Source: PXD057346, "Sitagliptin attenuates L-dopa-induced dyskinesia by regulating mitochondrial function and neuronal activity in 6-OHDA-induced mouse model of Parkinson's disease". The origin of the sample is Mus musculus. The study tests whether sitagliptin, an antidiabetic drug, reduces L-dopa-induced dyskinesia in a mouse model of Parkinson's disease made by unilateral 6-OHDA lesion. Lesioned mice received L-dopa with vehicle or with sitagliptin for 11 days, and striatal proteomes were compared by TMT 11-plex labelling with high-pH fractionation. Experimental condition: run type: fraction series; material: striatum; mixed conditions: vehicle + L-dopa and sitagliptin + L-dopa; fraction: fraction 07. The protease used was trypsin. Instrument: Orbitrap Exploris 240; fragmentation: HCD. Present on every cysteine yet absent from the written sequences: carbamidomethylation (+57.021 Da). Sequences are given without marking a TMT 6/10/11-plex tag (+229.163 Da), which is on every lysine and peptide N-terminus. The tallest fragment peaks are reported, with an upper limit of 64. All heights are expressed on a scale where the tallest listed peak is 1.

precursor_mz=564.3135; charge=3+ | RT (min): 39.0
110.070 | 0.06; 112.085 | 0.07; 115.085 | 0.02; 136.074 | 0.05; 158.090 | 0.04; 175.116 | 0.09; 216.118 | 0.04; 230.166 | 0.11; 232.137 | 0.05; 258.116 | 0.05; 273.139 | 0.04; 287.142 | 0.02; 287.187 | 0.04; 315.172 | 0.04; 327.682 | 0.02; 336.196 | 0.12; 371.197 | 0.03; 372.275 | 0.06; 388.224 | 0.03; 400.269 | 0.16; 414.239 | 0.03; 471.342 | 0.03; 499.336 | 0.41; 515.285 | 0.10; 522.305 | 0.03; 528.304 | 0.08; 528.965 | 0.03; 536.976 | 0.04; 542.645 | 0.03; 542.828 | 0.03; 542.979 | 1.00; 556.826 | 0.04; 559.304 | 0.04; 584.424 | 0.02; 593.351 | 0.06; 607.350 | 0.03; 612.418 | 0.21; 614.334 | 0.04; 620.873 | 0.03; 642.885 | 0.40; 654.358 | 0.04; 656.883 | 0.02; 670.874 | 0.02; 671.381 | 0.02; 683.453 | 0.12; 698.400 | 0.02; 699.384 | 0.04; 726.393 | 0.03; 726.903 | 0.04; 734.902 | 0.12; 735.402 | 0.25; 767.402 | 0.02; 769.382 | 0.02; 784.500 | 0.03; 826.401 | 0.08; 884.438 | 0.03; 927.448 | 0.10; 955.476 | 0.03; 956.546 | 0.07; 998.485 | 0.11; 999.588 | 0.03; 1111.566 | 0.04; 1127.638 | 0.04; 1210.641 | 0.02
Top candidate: GIVIATGDRTVM[Oxidation]GR
How sure: 99%
Modified residues: oxidation on M12; Elemental formula: C68[13C]4H128N21[15N]O22S; Matched intensity: 54%; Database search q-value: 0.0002; Organism: Mus musculus
Assignments:
110.070 | 0.06 <?>; 112.085 | 0.07 <immonium R-NH3>; 115.085 | 0.02 <?>; 136.074 | 0.05 <?>; 158.090 | 0.04 <y1-NH3>; 175.116 | 0.09 <y1>; 216.118 | 0.04 <?>; 230.166 | 0.11 <whole tag>; 232.137 | 0.05 <y2>; 258.116 | 0.05 <?>; 273.139 | 0.04 <?>; 287.142 | 0.02 <?>; 287.187 | 0.04 <b1>; 315.172 | 0.04 <y3-CH4SO>; 327.682 | 0.02 <?>; 336.196 | 0.12 <?>; 371.197 | 0.03 <?>; 372.275 | 0.06 <a2>; 388.224 | 0.03 <?>; 400.269 | 0.16 <b2>; 414.239 | 0.03 <y4-CH4SO>; 471.342 | 0.03 <a3>; 499.336 | 0.41 <b3>; 515.285 | 0.10 <y5-CH4SO>; 522.305 | 0.03 <?>; 528.304 | 0.08 <?>; 528.965 | 0.03 <?>; 536.976 | 0.04 <?>; 542.645 | 0.03 <?>; 542.828 | 0.03 <?>; 542.979 | 1.00 <precursor-CH4SO^3+>; 556.826 | 0.04 <b9^2+>; 559.304 | 0.04 <?>; 584.424 | 0.02 <a4>; 593.351 | 0.06 <?>; 607.350 | 0.03 <b10^2+>; 612.418 | 0.21 <b4>; 614.334 | 0.04 <?>; 620.873 | 0.03 <?>; 642.885 | 0.40 <?>; 654.358 | 0.04 <?>; 656.883 | 0.02 <b11^2+>; 670.874 | 0.02 <?>; 671.381 | 0.02 <y6-CH4SO>; 683.453 | 0.12 <b5>; 698.400 | 0.02 <?>; 699.384 | 0.04 <?>; 726.393 | 0.03 <?>; 726.903 | 0.04 <?>; 734.902 | 0.12 <?>; 735.402 | 0.25 <?>; 767.402 | 0.02 <?>; 769.382 | 0.02 <?>; 784.500 | 0.03 <b6>; 826.401 | 0.08 <?>; 884.438 | 0.03 <?>; 927.448 | 0.10 <?>; 955.476 | 0.03 <?>; 956.546 | 0.07 <b8>; 998.485 | 0.11 <?>; 999.588 | 0.03 <?>; 1111.566 | 0.04 <?>; 1127.638 | 0.04 <?>; 1210.641 | 0.02 <?>